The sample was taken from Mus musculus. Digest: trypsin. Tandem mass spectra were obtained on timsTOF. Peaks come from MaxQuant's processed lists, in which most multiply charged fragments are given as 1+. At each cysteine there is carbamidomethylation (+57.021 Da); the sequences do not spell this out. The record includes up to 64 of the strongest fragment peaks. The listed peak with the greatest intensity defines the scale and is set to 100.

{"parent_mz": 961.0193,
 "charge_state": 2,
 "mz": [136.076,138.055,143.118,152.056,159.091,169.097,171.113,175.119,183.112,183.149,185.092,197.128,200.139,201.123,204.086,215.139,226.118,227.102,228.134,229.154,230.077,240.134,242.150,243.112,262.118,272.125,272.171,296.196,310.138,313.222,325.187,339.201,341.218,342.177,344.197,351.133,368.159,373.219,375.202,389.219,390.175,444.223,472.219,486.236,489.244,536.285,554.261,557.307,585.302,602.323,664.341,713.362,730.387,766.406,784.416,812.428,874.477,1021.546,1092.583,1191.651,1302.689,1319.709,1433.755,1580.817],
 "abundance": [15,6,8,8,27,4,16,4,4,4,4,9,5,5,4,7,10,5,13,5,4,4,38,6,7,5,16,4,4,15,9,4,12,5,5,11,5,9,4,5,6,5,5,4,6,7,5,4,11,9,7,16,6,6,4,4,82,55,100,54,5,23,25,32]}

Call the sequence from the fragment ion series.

Given a precursor m/z of 961.0193 and a charge of 2+, the neutral mass equals 1920.024 Da.

The y series goes from the C-terminus, and its starting value is water plus a proton (19.018):
y1 175.119: +156.101 = R
y2 272.171: +97.052 = P
y3 373.219: +101.048 = T
y4 536.285: +163.066 = Y
y5 664.341: +128.056 = Q
y7 874.477: +210.136 = a gap that fits L/I + P (order open)
y8 1021.546: +147.069 = F
y9 1092.583: +71.037 = A
y10 1191.651: +99.068 = V
y11 1319.709: +128.058 = Q
y12 1433.755: +114.046 = N
y13 1580.817: +147.062 = F
From: last y ion; to: whole peptide (MH+); difference: 340.21 = a stretch that the mass alone does not identify

b-ion ladder, read starting at the N-terminus, from a single proton (1.007):
b2 171.113: +170.106 = a gap that fits A + V, or G + L/I (order open)
b3 242.150: +71.037 = A
b4 341.218: +99.068 = V
b6 602.323: +261.105 = a gap that fits F + N (order open)
b7 730.387: +128.064 = Q

So far the sequence reads <170.106>AVFNQVAF<210.136>QYTPR, with masses in place of the unread parts.

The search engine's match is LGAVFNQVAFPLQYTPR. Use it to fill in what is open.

LG accounts for the 170.106 gap (calc. 170.106).
PL accounts for the 210.136 gap (calc. 210.137).
The whole peptide comes to 1920.026 Da, against 1920.024 measured.

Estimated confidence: almost certain
Assignments: Y immonium (136.076); a_2 (143.118); b_2 (171.113); y_1 (175.119); QV-CO internal (200.139); QV internal (228.134); b_3 (242.150); FN internal (262.118); y_2 (272.171); a_4 (313.222); PLQ internal (339.201); b_4 (341.218); NQV internal (342.177); y_3 (373.219); GAVF internal (375.202); FNQ internal (390.175); VFNQ internal (489.244); y_4 (536.285); b_6-NH3 (585.302); b_6 (602.323); y_5 (664.341); b_7-NH3 (713.362); b_7 (730.387); b_8-NH3 (812.428); y_7 (874.477); y_8 (1021.546); y_9 (1092.583); y_10 (1191.651); y_11-NH3 (1302.689); y_11 (1319.709); y_12 (1433.755); y_13 (1580.817)